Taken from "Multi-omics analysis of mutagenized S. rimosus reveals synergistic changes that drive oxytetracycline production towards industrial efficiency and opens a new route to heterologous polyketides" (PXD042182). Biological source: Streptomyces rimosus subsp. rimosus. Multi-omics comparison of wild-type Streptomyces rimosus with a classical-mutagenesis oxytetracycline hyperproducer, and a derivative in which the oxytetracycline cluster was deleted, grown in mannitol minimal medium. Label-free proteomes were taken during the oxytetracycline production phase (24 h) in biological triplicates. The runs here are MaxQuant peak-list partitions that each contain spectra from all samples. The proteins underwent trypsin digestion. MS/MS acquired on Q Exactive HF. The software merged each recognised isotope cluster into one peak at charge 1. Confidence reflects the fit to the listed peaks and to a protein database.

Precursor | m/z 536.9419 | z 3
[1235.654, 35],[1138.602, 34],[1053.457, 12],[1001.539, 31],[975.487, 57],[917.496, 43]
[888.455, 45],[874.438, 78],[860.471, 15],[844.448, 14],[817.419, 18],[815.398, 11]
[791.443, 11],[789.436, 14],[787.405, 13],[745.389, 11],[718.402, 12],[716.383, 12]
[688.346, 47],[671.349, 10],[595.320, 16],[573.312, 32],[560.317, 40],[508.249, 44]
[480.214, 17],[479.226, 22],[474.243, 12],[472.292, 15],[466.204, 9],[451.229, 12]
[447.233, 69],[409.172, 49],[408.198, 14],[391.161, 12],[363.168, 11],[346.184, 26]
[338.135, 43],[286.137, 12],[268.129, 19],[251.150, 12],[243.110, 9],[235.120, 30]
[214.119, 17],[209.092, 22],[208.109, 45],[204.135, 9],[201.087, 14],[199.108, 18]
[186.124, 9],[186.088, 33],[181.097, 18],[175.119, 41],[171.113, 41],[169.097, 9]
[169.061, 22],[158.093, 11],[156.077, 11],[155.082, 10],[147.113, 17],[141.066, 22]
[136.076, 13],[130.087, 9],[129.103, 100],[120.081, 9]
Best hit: ANTSPHLAEQLTGNR
Conf.: 99%
Formula: C66H109N23O24 | Precursor mass error: +1.4 ppm | Bond coverage: 10 of 14 | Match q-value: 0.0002 | From protein: Alanine dehydrogenase (SRIMR7_37745, A0ABY3ZEW4) | Location: 255-269 | Measured neutral mass: 1607.804 Da
Peak annotations:
* 447.233 = y4
* 888.455 = y8
* 175.119 = y1
* 560.317 = y5
* 1235.654 = y11
* 1138.602 = y10
* 186.088 = b2
* 1001.539 = y9
* 346.184 = y3
* 169.061 = b2-17
* 817.419 = y7
* 451.229 = internal-HLAE
* 158.093 = a2
* 671.349 = y6-17